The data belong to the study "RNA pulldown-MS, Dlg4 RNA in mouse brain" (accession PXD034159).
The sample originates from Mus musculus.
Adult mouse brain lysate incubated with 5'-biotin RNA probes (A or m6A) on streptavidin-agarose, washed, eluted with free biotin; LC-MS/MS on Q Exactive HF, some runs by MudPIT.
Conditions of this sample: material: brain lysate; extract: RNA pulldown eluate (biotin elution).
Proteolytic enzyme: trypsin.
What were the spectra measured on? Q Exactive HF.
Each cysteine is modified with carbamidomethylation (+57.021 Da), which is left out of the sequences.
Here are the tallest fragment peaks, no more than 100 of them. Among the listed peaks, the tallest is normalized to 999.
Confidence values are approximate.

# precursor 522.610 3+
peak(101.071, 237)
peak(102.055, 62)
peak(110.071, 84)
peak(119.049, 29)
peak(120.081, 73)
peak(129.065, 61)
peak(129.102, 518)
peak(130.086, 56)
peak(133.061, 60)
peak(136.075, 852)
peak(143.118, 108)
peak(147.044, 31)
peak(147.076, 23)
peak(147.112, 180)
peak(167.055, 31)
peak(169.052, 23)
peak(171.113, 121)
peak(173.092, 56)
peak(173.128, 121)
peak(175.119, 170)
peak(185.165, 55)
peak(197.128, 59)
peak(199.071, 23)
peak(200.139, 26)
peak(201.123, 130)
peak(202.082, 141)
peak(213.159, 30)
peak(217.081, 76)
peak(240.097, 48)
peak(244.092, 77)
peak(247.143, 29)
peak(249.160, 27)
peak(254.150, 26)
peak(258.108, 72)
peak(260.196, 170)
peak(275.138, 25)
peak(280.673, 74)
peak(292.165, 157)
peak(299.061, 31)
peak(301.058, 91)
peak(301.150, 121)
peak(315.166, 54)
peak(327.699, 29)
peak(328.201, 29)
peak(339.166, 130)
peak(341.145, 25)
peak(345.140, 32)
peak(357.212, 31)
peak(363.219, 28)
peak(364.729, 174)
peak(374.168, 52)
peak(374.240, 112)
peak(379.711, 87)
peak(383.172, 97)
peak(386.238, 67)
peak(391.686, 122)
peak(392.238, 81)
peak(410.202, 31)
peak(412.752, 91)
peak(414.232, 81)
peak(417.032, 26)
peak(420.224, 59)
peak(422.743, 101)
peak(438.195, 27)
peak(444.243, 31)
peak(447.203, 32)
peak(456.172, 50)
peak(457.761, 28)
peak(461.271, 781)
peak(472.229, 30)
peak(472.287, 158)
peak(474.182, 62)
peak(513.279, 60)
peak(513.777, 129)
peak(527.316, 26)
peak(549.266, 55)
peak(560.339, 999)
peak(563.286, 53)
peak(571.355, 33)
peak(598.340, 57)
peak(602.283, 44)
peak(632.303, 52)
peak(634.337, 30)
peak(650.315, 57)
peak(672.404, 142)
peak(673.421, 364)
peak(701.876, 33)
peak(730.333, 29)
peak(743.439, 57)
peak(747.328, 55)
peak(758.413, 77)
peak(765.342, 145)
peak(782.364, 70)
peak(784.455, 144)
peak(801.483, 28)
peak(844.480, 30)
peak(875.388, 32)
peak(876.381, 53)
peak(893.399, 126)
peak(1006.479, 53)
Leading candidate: YKQETDQLVSNLK (0.99)
Theoretical neutral mass: 1564.8097 Da
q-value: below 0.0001
Source protein: Unconventional myosin-Va (Myo5a, Q99104)
Residues: 1016-1028
Taxon: Mus musculus
Neutral mass: 1564.808 Da
Peak identities:
- immonium Q, 101.071
- immonium E, 102.055
- y1-H2O+, 129.102
- y1-NH3+, 130.086
- immonium Y, 136.075
- y1+, 147.112
- int. LV-CO, 185.165
- int. TD-H2O, 199.071
- int. SN, 202.082
- int. LV, 213.159
- int. TD, 217.081
- int. QE-H2O, 240.097
- int. DQ, 244.092
- int. QE, 258.108
- y2+, 260.196
- b4++, 275.138
- y5++, 280.673
- b2+, 292.165
- int. VSN, 301.150
- int. SNL, 315.166
- int. TDQ, 345.140
- y3-NH3+, 357.212
- b6-H2O++, 374.168
- y3+, 374.240
- b6++, 383.172
- y7-H2O++, 392.238
- int. LVSN, 414.232
- b3+, 420.224
- b7-H2O++, 438.195
- y4-NH3+, 444.243
- b7++, 447.203
- y4+, 461.271
- int. QETD, 474.182
- b4+, 549.266
- y5+, 560.339
- b5-H2O+, 632.303
- b5+, 650.315
- y6+, 673.421
- y12++, 701.876
- b6-H2O+, 747.328
- b6+, 765.342
- y7-NH3+, 784.455
- y7+, 801.483
- b7-H2O+, 875.388
- b7-NH3+, 876.381
- b7+, 893.399
- b8+, 1006.479